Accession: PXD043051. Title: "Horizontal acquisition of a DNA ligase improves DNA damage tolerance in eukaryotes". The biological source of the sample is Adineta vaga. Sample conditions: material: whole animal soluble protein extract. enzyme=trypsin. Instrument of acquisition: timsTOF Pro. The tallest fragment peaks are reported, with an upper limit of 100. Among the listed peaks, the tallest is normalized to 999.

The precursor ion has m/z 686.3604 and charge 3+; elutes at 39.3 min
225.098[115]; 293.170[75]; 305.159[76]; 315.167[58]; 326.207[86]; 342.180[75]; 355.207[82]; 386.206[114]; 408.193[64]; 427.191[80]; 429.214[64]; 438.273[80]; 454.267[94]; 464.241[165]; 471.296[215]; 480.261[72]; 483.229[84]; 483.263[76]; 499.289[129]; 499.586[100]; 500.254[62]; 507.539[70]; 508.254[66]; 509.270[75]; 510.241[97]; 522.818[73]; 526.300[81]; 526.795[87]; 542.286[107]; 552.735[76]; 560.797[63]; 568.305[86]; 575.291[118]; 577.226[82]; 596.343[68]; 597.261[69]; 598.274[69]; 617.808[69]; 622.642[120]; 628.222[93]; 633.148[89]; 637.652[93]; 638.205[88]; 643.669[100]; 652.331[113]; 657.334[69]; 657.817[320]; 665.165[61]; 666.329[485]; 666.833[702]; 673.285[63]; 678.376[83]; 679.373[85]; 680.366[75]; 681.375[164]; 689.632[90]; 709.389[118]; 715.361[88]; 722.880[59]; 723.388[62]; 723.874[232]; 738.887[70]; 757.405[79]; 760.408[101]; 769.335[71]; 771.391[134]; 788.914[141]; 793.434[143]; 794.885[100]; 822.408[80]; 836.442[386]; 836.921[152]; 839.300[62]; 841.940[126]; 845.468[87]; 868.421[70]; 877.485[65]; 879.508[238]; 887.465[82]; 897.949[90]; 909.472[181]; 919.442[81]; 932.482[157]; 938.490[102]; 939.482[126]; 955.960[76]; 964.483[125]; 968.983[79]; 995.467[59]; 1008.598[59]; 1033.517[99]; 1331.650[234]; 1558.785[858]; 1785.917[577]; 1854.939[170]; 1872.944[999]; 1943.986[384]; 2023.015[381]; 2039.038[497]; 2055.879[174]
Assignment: LASNINLPNSTELHDYKK [high, 99%]
Chemical formula: C90H145N25O30 | Theoretical neutral mass: 2056.0589 Da | Error: +0.2 ppm | Explained intensity: 46% | Order not shown by the fragments: N9-S10, E12-D15, Y16-K18
Fragment ions: 1872.944 y16 | 1558.785 y13 | 666.833 y11^2 isotope | 1785.917 y15 | 666.329 y11^2 | 836.442 y14^2 | 1943.986 y17 | 657.817 y11-NH3^2 | 1331.650 y11 | 471.296 a5 | 1854.939 y16-H2O | 932.482 y7 | 771.391 y13-NH3^2 | 499.289 b5 | 709.389 b7-NH3 | 386.206 b4 | 1033.517 y8 | 438.273 y3 | 342.180 int(NIN) | 680.366 parent-H2O^3 | 617.808 y10^2 | 657.334 y11-H2O^2 | 723.388 y12^2 isotope | 722.880 y12^2 | 315.167 int(SNI)